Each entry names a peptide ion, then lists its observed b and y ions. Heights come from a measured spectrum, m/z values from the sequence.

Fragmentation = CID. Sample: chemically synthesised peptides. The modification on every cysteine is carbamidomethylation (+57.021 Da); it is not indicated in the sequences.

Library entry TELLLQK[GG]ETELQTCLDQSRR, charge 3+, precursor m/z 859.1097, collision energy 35
273.659 ... 30 "y_4++"
344.182 ... 160 "b_3"
387.714 ... 20 "y_6++"
457.266 ... 90 "b_4"
467.730 ... 20 "y_7++"
518.254 ... 60 "y_8++"
546.311 ... 90 "y_4"
570.350 ... 40 "b_5"
582.283 ... 20 "y_9++"
638.825 ... 130 "y_10++"
698.408 ... 30 "b_6"
703.346 ... 70 "y_11++"
706.885 ... 150 "b_11++"
753.870 ... 150 "y_12++"
770.914 ... 30 "b_12++"
818.391 ... 400 "y_13++"
821.438 ... 540 "b_13++"
939.460 ... 320 "y_14++"
940.546 ... 530 "b_7"
1003.490 ... 1000 "y_15++"
1060.032 ... 630 "y_16++"
1069.589 ... 30 "b_8"
1116.574 ... 570 "y_17++"
1170.636 ... 10 "b_9"
1173.116 ... 310 "y_18++"
1201.105 ... 10 "b_19++"
1299.679 ... 10 "b_10"

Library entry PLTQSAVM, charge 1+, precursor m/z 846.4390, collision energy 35
312.192 ... 80 "b_3"
440.250 ... 270 "b_4"
527.282 ... 90 "b_5"
535.254 ... 30 "y_5"
598.320 ... 390 "b_6"
636.302 ... 60 "y_6"
697.388 ... 1000 "b_7"

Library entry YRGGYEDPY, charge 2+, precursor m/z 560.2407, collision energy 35
182.081 ... 10 "y_1"
279.134 ... 650 "y_2"
320.172 ... 30 "b_2"
394.161 ... 140 "y_3"
421.177 ... 20 "b_7++"
434.215 ... 20 "b_4"
469.704 ... 220 "b_8++"
478.709 ... 20 "y_8++"
523.203 ... 20 "y_4"
597.278 ... 40 "b_5"
726.321 ... 210 "b_6"
800.310 ... 40 "y_7"
841.348 ... 1000 "b_7"
938.400 ... 20 "b_8"

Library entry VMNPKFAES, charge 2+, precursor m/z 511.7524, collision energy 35
231.116 ... 360 "b_2"
235.092 ... 30 "y_2"
306.130 ... 10 "y_3"
339.676 ... 20 "y_6++"
345.159 ... 270 "b_3"
394.710 ... 20 "b_7++"
396.698 ... 180 "y_7++"
442.212 ... 30 "b_4"
453.198 ... 80 "y_4"
459.231 ... 410 "b_8++"
462.218 ... 100 "y_8++"
570.307 ... 20 "b_5"
581.293 ... 20 "y_5"
678.346 ... 540 "y_6"
717.375 ... 20 "b_6"
788.412 ... 80 "b_7"
792.389 ... 1000 "y_7"
917.455 ... 420 "b_8"
923.429 ... 30 "y_8"

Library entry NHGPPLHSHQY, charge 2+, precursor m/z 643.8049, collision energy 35
252.109 ... 500 "b_2"
309.131 ... 222 "b_3"
310.140 ... 167 "y_2"
420.709 ... 111 "b_8++"
447.199 ... 111 "y_3"
489.239 ... 56 "b_9++"
518.254 ... 278 "y_9++"
534.231 ... 222 "y_4"
553.268 ... 667 "b_10++"
586.783 ... 500 "y_10++"
616.320 ... 222 "b_6"
671.290 ... 111 "y_5"
753.379 ... 222 "b_7"
840.411 ... 56 "b_8"
977.470 ... 222 "b_9"
978.479 ... 500 "y_8"
1035.501 ... 1000 "y_9"

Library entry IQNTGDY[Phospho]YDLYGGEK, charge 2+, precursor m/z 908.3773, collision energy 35
333.177 ... 50 "y_3"
356.193 ... 80 "b_3"
390.198 ... 380 "y_4"
391.190 ... 40 "y_7++"
457.241 ... 110 "b_4"
514.262 ... 30 "b_5"
553.262 ... 470 "y_5"
594.236 ... 20 "y_9++"
629.289 ... 90 "b_6"
666.346 ... 300 "y_6"
680.261 ... 40 "y_11++"
730.784 ... 50 "y_12++"
781.373 ... 260 "y_7"
787.806 ... 620 "y_13++"
851.835 ... 230 "y_14++"
872.319 ... 200 "b_7"
944.436 ... 370 "y_8"
1035.382 ... 60 "b_8"
1150.409 ... 170 "b_9"
1187.466 ... 360 "y_9"
1263.493 ... 120 "b_10"
1302.493 ... 220 "y_10"
1359.514 ... 1000 "y_11"
1426.556 ... 190 "b_11"
1460.562 ... 450 "y_12"
1483.578 ... 30 "b_12"
1540.599 ... 50 "b_13"
1574.605 ... 830 "y_13"
1669.642 ... 50 "b_14"

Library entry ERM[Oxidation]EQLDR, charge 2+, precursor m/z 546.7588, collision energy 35
175.119 ... 400 "y_1"
286.151 ... 170 "b_2"
290.146 ... 70 "y_2"
403.230 ... 80 "y_3"
404.187 ... 10 "y_6++"
433.186 ... 50 "b_3"
459.703 ... 20 "b_7++"
482.237 ... 1000 "y_7++"
531.289 ... 310 "y_4"
562.229 ... 130 "b_4"
660.331 ... 70 "y_5"
690.288 ... 30 "b_5"
803.372 ... 60 "b_6"
807.367 ... 90 "y_6"
918.399 ... 530 "b_7"
963.468 ... 10 "y_7"

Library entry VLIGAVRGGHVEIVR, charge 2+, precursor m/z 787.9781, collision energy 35
274.187 ... 40 "y_2"
326.244 ... 10 "b_3"
355.240 ... 20 "b_7++"
383.265 ... 20 "b_4"
383.750 ... 20 "b_8++"
387.271 ... 330 "y_3"
412.261 ... 20 "b_9++"
433.746 ... 10 "y_8++"
454.302 ... 60 "b_5"
480.791 ... 170 "b_10++"
511.796 ... 50 "y_9++"
516.314 ... 160 "y_4"
530.325 ... 140 "b_11++"
553.371 ... 70 "b_6"
561.331 ... 50 "y_10++"
594.846 ... 1000 "b_12++"
596.849 ... 70 "y_11++"
615.382 ... 100 "y_5"
625.360 ... 80 "y_12++"
651.388 ... 210 "b_13++"
681.902 ... 130 "y_13++"
700.922 ... 50 "b_14++"
709.472 ... 290 "b_7"
738.444 ... 60 "y_14++"
752.441 ... 140 "y_6"
766.493 ... 170 "b_8"
809.463 ... 120 "y_7"
823.515 ... 70 "b_9"
866.484 ... 710 "y_8"
960.574 ... 150 "b_10"
1022.585 ... 20 "y_9"
1059.642 ... 170 "b_11"
1188.685 ... 530 "b_12"
1301.769 ... 90 "b_13"
1400.837 ... 390 "b_14"